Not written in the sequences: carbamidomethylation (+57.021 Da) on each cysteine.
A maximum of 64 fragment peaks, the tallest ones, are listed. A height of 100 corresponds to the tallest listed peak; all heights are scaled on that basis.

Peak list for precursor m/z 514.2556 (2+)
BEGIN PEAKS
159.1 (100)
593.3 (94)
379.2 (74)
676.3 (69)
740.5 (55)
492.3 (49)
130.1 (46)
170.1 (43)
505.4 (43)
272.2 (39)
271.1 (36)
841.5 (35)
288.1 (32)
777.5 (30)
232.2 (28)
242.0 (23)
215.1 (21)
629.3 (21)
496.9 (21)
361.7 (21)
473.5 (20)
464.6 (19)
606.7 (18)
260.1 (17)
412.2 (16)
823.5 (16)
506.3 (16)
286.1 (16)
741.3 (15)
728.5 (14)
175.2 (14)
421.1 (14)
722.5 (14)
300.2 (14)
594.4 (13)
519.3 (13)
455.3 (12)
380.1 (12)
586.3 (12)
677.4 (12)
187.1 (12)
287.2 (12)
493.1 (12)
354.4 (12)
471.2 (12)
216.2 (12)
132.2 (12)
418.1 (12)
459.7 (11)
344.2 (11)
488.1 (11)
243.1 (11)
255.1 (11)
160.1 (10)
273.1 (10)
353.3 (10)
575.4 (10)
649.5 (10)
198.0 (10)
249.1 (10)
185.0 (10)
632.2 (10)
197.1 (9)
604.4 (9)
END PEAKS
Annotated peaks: 593.3 (y5) | 379.2 (y3) | 740.5 (y6) | 492.3 (y4) | 505.4 (precursor-H2O^2+) | 841.5 (y7) | 288.1 (b2) | 232.2 (y2) | 260.1 (a2) | 741.3 (y6 M+1) | 175.2 (y1) | 594.4 (y5 M+1) | 380.1 (y3 M+1) | 493.1 (y4 M+1) | 575.4 (y5-H2O)
Best candidate: WTM(ox)TIFGR
Certainty: high
Precursor mass error: +0.9 ppm | Explained intensity: 35% | Backbone bonds with an ion: 7 of 7 | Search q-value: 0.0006 | Precursor neutral mass: 1026.497 Da | Order not shown by the fragments: none

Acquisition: The analysed material came from Methylorubrum extorquens PA1. Conditions of this sample: strain: PA1; material: bacterial cells. The digestion used trypsin. Fragmentation was carried out by HCD, with Orbitrap Fusion as the instrument. Expect fragment mass errors of up to 0.5 m/z.